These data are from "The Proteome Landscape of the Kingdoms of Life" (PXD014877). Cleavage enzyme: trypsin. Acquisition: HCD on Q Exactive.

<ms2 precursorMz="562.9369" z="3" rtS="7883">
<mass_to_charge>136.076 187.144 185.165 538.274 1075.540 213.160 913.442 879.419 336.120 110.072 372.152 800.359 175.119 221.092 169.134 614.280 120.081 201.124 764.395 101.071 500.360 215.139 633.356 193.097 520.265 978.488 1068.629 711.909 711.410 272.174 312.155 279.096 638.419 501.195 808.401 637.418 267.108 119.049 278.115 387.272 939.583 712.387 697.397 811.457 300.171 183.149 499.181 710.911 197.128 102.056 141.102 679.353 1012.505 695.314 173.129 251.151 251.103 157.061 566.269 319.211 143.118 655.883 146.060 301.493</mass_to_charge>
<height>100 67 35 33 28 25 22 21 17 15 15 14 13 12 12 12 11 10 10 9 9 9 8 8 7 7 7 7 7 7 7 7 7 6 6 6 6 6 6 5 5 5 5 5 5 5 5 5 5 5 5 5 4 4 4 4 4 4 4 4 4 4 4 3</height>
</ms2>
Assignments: immonium Y 136.076; y1 175.119; a2 193.097; b2 221.092; internal PVD 312.155; internal GYD 336.120; b4 499.181; y3 520.265; y8 2+ 538.274; y4 633.356; y5 764.395; b7 808.401; y6 879.419; y7 978.488; y8 1075.540
Peptide: YGYDIPVDMLC(cam)K(cam)R [highly likely]
Mods: carbamidomethylation on C11 and carbamidomethylation on K12; Elemental formula: C74H115N19O22S2; Calculated mass: 1685.7905 Da; Error: -1.0 ppm; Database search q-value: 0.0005; Protein match: Proteasome subunit alpha type (PSMA6, A0A8V0XRD5); Protein's organism: Gallus gallus; Neutral mass: 1685.789 Da; Residues the ladder does not order: Y1-G2, Y3-D4, C11-K12